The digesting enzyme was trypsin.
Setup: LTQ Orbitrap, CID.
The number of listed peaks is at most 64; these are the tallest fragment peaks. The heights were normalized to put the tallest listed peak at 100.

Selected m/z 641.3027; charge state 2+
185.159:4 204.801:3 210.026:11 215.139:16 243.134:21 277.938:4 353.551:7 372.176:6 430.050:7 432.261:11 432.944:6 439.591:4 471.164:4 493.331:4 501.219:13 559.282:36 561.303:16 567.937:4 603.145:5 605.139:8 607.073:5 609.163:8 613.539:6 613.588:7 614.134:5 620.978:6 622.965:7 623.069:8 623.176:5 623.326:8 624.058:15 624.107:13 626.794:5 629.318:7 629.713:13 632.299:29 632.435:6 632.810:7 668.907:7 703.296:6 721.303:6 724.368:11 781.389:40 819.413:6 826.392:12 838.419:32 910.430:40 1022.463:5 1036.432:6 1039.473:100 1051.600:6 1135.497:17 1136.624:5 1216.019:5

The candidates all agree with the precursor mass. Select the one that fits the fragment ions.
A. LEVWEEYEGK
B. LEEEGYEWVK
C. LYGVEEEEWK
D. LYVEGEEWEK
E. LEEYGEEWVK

Option B: LEEEGYEWVK.

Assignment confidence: 0.99
Peak annotations:
432.261: y3
561.303: y4
724.368: y5
781.389: y6
910.430: y7
1039.473: y8
243.134: b2
372.176: b3
501.219: b4
721.303: b6
1036.432: b8
1135.497: b9
703.296: b6-H2O
215.139: a2
632.299: p-H2O^2